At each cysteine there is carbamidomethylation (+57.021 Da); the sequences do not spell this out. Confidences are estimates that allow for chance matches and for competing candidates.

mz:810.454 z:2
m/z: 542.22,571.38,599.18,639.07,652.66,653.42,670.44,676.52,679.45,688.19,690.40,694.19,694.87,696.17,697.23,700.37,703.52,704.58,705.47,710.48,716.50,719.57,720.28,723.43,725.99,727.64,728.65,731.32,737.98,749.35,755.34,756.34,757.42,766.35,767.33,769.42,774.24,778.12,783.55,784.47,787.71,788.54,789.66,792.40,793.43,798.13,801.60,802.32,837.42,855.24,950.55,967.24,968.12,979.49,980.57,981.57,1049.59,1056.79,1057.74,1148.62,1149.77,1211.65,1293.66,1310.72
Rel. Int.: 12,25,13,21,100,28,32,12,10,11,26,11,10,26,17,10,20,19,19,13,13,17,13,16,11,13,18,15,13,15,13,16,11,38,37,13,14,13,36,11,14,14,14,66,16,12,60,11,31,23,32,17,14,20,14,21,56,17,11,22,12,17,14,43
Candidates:
1. TIEKVVINGQEVKY [confident]
Modifications: none
Intensity explained: 32%
Cleavages seen: 9 of 13
Protein: Leukotriene A-4 hydrolase (LTA4H, P09960)
Observed mass: 1618.893 Da
Order taken from the database: T1-I2, G9-E11, K13-Y14
Peaks accounted for: 571.38 is b5; 639.07 is y11(2+); 670.44 is b6; 703.52 is y12(2+); 723.43 is y6; 783.55 is b7; 784.47 is b7 isotope; 801.60 is precursor-H2O(2+); 837.42 is y7; 950.55 is y8; 1049.59 is y9; 1148.62 is y10; 1149.77 is y10 isotope; 1211.65 is b11; 1310.72 is b12

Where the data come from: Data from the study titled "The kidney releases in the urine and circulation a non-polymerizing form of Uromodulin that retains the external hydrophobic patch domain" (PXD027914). Derived from Homo sapiens. The sample: method: Orbitrap Fusion Lumos, chymotrypsin digest, CID. Proteins were digested with chymotrypsin. Ion dissociation was performed by CID. The fragment scans are low resolution (about ±0.5 m/z).